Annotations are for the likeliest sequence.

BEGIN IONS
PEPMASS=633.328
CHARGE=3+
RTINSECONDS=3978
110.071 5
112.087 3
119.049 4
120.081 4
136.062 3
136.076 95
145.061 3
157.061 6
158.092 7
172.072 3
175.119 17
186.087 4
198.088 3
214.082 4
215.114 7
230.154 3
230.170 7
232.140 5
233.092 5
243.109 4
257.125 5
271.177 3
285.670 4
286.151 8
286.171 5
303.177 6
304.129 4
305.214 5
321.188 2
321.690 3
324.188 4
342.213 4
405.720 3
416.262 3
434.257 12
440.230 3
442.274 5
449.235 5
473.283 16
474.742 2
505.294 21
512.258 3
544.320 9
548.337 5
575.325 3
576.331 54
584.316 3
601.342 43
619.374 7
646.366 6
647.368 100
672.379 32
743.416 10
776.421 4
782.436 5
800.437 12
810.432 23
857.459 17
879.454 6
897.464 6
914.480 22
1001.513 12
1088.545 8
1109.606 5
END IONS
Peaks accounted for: 112.087 is imm R-NH3, 136.076 is imm Y, 145.061 is int. SG, 158.092 is y(1)-NH3, 172.072 is int. GGG, 175.119 is y(1), 186.087 is int. GGA, 215.114 is y(2)-NH3, 232.140 is y(2), 243.109 is int. GGGA, 257.125 is int. GGAA, 286.151 is y(3)-NH3, 303.177 is y(3), 305.214 is whole tag, 416.262 is y(4), 434.257 is b(1), 449.235 is y(12)-NH3++, 473.283 is y(5), 505.294 is b(2), 544.320 is y(6), 548.337 is a(3), 576.331 is b(3), 584.316 is y(7)-NH3, 601.342 is y(7), 619.374 is a(4), 647.368 is b(4), 672.379 is y(8), 743.416 is y(9), 782.436 is a(5), 800.437 is y(10), 810.432 is b(5), 857.459 is y(11), 879.454 is b(6)-H2O, 897.464 is b(6), 914.480 is y(12), 1001.513 is y(13), 1088.545 is y(14)
Possible peptides:
* (+304.21)-EAAAYSSGGGAAGAGLAGR (confident, 99%)
Modified residues: a TMTpro tag on the N-terminus; Elemental formula: C73[13C]7H129N23[15N]2O28; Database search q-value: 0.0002; Protein: Transcription factor GATA-4 (GATA4, P43694); Location: 128-146; Precursor neutral mass: 1896.962 Da

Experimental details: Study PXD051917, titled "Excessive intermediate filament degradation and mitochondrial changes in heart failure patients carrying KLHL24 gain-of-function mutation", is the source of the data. Sample origin: Homo sapiens. Protein cleavage by trypsin. Fragment spectra were generated by HCD and measured on Orbitrap Exploris 480.